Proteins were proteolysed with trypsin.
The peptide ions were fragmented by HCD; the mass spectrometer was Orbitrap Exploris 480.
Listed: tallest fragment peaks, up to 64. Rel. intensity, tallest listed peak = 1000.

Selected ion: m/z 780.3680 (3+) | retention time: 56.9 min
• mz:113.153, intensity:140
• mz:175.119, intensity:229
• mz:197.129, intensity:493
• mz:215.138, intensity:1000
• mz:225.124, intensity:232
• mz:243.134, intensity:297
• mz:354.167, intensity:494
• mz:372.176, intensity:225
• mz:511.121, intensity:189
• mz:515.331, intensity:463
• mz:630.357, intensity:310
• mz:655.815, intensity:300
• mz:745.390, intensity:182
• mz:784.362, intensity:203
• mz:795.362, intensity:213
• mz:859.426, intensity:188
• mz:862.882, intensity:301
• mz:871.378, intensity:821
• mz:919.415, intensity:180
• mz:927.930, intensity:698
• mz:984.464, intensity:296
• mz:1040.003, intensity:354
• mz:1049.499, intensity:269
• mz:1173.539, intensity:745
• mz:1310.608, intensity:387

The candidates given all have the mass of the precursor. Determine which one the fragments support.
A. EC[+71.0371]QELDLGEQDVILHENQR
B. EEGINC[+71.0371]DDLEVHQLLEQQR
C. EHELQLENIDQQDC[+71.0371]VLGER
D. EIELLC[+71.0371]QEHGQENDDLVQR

D; EIELLC[+71.0371]QEHGQENDDLVQR.

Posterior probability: 90%
Fragment matches:
175.12	y1
515.33	y4
630.36	y5
745.39	y6
859.43	y7
1173.54	y10
1310.61	y11
655.82	y11 2+
784.36	y13 2+
871.38	y14 2+
927.93	y15 2+
984.46	y16 2+
243.13	b2
372.18	b3
919.42	y15-NH3 2+
225.12	b2-H2O
354.17	b3-H2O
215.14	a2